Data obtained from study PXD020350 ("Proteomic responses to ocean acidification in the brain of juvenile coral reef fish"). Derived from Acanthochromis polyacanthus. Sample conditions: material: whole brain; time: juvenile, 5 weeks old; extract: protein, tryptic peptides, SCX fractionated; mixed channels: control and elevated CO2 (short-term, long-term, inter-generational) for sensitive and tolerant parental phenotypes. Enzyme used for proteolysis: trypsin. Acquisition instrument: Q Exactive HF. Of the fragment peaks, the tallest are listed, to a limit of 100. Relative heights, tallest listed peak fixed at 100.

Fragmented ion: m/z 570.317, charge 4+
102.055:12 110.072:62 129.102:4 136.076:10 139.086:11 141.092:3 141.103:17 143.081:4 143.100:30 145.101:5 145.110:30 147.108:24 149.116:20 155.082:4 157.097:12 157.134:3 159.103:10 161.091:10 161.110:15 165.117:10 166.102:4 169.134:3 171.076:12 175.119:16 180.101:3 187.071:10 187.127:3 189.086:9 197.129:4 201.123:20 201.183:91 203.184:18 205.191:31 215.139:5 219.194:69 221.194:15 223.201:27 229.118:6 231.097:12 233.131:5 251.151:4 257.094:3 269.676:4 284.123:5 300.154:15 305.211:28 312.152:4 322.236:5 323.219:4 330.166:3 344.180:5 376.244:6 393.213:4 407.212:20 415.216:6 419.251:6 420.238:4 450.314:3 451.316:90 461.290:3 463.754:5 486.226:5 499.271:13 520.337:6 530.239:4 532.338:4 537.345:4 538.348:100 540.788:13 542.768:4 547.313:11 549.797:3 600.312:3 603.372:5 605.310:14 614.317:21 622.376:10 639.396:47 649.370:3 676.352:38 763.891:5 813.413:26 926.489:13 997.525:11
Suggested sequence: (itraq8)-NQEHLATELADLTSK(itraq8), probability 0.99
Chemical formula: C84[13C]14H164N26[15N]2O33; Share of listed intensity explained: 55%; Bond coverage: 12 of 14; Precursor neutral mass: 2277.239 Da
Explained peaks:
ion	m/z
y1	451.316
y2	538.348
y2++	269.676
y3	639.396
b1	419.251
b2	547.313
b3	676.352
b4	813.413
b4++	407.212
b5	926.489
b5++	463.754
b6	997.525
b6++	499.271
b7++	549.797
b8++	614.317
b11++	763.891
y2-H2O	520.337
y3-NH3	622.376
b7-H2O++	540.788
b8-H2O++	605.310
TS-CO internal	161.091
TS-H2O internal	171.076
AD internal	187.071
TS internal	189.086
LT-H2O internal	197.129
DL-CO internal	201.123
LT internal	215.139
DL internal	229.118
TE internal	231.097
HL internal	251.151
LAD internal	300.154
DLT-H2O internal	312.152
DLT internal	330.166
TEL internal	344.180
LATE internal	415.216
Imm-E	102.055
Imm-H	110.072
whole tag	305.211